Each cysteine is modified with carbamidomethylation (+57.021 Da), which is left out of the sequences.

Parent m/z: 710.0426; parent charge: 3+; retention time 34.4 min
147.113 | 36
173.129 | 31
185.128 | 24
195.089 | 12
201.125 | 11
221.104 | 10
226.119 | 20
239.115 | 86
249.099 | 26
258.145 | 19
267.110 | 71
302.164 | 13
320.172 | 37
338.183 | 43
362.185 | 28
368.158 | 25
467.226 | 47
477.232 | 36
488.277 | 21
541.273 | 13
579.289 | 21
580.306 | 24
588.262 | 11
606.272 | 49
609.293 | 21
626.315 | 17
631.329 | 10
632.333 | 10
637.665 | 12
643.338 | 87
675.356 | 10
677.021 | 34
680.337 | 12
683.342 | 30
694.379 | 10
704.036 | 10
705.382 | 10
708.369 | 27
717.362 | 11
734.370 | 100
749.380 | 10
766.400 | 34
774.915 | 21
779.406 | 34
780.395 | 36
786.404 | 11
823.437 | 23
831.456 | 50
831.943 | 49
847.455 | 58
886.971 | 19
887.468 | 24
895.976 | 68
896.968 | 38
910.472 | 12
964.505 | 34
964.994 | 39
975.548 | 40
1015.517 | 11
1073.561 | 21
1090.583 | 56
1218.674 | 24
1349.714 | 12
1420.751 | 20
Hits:
#1 VTHELQAMKDKIKENSEK: confident
Molecular formula: C90H154N26O31S
Theoretical neutral mass: 2127.0994 Da
Precursor mass error: +3.1 ppm
Explained intensity: 74%
Bonds covered: 15 of 17
Protein's organism: Homo sapiens
Neutral mass: 2127.106 Da
Fragment annotation:
147.113 | 36 y1
173.129 | 31 a2
185.128 | 24 unknown
195.089 | 12 unknown
201.125 | 11 b2
221.104 | 10 int. TH-H2O
226.119 | 20 unknown
239.115 | 86 int. TH
249.099 | 26 int. HE-H2O
258.145 | 19 y2-H2O
267.110 | 71 int. HE
302.164 | 13 unknown
320.172 | 37 b3-H2O
338.183 | 43 b3
362.185 | 28 unknown
368.158 | 25 int. THE
467.226 | 47 b4
477.232 | 36 y4
488.277 | 21 y8 2+
541.273 | 13 unknown
579.289 | 21 unknown
580.306 | 24 b5
588.262 | 11 y5-H2O
606.272 | 49 y5
609.293 | 21 unknown
626.315 | 17 unknown
631.329 | 10 unknown
632.333 | 10 b11-H2O 2+
637.665 | 12 unknown
643.338 | 87 y16 3+
675.356 | 10 y11 2+
677.021 | 34 y17 3+
680.337 | 12 unknown
683.342 | 30 unknown
694.379 | 10 unknown
704.036 | 10 prec-H2O 3+
705.382 | 10 unknown
708.369 | 27 b6
717.362 | 11 unknown
734.370 | 100 y6
749.380 | 10 unknown
766.400 | 34 y13-NH3 2+
774.915 | 21 y13 2+
779.406 | 34 b7
780.395 | 36 unknown
786.404 | 11 unknown
823.437 | 23 unknown
831.456 | 50 y14 2+
831.943 | 49 unknown
847.455 | 58 y7
886.971 | 19 y15-H2O 2+
887.468 | 24 y15-NH3 2+
895.976 | 68 y15 2+
896.968 | 38 unknown
910.472 | 12 unknown
964.505 | 34 y16 2+
964.994 | 39 unknown
975.548 | 40 y8
1015.517 | 11 unknown
1073.561 | 21 y9-NH3
1090.583 | 56 y9
1218.674 | 24 y10
1349.714 | 12 y11
1420.751 | 20 y12

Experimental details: The sample analysed here came from Homo sapiens. Recorded for this sample: material: cultured colon cancer cells; method: Q Exactive LC-MS/MS. The proteins underwent trypsin digestion. The spectra were recorded with HCD fragmentation.